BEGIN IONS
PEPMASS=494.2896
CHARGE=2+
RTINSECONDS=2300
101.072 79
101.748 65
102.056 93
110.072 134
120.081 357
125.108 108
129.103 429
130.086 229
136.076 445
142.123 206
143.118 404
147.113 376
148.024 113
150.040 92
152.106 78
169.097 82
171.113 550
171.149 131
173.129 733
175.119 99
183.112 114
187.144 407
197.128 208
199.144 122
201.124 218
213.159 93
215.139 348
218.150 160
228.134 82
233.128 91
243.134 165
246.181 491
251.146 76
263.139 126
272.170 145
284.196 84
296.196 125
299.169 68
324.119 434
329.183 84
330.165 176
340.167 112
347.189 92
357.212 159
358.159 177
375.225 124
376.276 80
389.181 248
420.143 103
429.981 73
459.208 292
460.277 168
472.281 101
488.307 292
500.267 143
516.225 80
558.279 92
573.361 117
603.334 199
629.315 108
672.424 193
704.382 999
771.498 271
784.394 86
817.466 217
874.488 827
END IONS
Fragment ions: immonium E at 102.056, y1-18 at 129.103, y1-17 at 130.086, a2 at 143.118, y1 at 147.113, b2 at 171.113, y2 at 246.181, b3 at 284.196, internal-ITD at 330.165, y3-18 at 357.212, internal-DLE at 358.159, y3 at 375.225, internal-TDLE at 459.208, y4 at 488.307, b5 at 500.267, y5 at 603.334, y6 at 704.382, y7 at 817.466, y8 at 874.488
Interpretation: LGITDLEVK
Match confidence: very high, 99%
Molecular formula: C44H78N10O15
Monoisotopic mass: 986.5648 Da
Mass error: -0.2 ppm
Explained intensity: 45%
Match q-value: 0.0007
Measured neutral mass: 986.565 Da

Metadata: Digestion enzyme: trypsin. Acquired on Q Exactive HF with HCD.